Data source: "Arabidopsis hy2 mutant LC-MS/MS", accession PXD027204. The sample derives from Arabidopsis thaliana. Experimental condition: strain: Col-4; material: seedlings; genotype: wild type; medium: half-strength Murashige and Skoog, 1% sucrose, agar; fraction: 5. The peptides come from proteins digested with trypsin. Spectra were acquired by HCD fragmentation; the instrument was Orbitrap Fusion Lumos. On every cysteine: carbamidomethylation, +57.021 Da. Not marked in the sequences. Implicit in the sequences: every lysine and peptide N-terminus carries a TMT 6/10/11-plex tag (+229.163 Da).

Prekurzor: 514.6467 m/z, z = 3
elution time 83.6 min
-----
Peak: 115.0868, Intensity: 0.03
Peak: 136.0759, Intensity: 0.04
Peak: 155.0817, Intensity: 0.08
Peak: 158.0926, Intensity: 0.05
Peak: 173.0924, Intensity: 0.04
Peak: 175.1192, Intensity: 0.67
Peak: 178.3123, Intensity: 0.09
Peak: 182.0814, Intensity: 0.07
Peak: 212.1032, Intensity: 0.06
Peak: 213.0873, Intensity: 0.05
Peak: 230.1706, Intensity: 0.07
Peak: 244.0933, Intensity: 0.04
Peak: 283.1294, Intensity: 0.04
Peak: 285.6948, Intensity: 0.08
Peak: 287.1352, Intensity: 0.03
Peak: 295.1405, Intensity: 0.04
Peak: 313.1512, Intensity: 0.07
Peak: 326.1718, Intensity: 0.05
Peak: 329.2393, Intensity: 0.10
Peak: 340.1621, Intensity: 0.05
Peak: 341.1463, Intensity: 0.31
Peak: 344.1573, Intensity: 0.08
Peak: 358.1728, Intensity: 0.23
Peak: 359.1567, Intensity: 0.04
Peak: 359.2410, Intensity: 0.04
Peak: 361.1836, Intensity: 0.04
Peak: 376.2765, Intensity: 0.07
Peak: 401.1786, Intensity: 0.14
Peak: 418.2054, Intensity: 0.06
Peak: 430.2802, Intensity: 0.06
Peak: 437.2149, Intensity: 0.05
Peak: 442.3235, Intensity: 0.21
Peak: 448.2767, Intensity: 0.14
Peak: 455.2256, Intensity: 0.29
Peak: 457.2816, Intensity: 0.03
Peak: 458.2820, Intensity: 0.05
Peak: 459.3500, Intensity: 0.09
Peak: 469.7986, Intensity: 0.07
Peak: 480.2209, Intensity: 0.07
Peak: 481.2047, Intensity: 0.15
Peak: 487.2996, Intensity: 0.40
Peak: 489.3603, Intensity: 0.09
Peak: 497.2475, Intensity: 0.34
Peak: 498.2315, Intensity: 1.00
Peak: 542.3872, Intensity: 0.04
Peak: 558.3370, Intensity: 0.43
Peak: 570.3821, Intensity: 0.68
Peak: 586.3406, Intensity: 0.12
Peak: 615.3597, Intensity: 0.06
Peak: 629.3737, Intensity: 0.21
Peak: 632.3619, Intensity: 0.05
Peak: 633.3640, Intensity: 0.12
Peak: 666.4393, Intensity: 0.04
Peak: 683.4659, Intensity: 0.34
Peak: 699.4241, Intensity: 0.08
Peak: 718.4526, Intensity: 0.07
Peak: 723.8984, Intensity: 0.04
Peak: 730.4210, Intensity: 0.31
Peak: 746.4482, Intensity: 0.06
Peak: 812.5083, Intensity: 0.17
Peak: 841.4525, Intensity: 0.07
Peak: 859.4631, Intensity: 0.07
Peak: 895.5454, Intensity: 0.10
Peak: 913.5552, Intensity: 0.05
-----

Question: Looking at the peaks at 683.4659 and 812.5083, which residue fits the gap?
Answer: Taking the difference yields 129.0424, in agreement with glutamate (E), residue mass 129.0426.

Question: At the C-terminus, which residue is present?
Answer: Arginine, symbol R.

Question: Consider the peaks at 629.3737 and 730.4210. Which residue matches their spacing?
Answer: The residue matching the gap of 101.0473 is threonine (T), residue mass 101.0477.

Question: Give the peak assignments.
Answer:
175.1192 y1
359.2410 y3
430.2802 y4
487.2996 y5
558.3370 y6
629.3737 y7
730.4210 y8
859.4631 y9
329.2393 b1
442.3235 b2
570.3821 b3
683.4659 b4
812.5083 b5
913.5552 b6
158.0926 y1-NH3
841.4525 y9-H2O
666.4393 b4-NH3
895.5454 b6-H2O
542.3872 a3
155.0817 internal TA-H2O
173.0924 internal TA
230.1706 whole tag

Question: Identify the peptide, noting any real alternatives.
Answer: VLQLETAAGAAIR
Estimated confidence: very strong, 99%